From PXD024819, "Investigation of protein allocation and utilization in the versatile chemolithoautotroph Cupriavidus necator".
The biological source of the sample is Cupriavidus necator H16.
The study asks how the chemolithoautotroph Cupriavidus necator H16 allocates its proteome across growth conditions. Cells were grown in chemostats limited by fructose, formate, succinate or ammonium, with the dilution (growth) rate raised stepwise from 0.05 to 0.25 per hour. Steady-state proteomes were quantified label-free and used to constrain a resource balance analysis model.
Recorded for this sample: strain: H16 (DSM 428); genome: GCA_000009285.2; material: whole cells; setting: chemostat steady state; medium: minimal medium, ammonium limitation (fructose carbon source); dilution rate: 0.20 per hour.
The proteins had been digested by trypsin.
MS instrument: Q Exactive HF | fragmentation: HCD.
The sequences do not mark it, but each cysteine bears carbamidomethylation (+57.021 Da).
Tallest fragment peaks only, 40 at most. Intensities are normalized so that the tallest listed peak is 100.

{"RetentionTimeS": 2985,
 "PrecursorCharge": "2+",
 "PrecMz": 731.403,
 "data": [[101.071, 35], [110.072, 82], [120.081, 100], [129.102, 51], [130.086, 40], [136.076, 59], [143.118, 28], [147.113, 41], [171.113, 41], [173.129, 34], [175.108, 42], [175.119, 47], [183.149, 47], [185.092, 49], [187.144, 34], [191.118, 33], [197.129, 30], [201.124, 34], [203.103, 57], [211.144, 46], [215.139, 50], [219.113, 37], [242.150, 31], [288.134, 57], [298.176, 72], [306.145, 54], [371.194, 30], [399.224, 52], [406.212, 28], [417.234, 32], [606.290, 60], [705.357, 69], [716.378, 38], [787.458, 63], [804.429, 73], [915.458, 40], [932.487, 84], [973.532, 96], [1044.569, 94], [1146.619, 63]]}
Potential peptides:
#1 TTLTLQVVAEMQK [99%]
Modifications: none | Source protein: Protein RecA (recA, Q0KE78) | Position in protein: 82-94 | Taxon: Cupriavidus necator | Order not fixed by the main ion series: A9-E10, M11-Q12
Marked peaks:
101.071,immonium Q
129.102,y1-H2O
130.086,y1-NH3
147.113,y1
175.108,a2
185.092,b2-H2O
203.103,b2
298.176,b3-H2O
399.224,b4-H2O
406.212,y3
417.234,b4
606.290,y5
705.357,y6
804.429,y7
915.458,y8-NH3
932.487,y8
1146.619,y10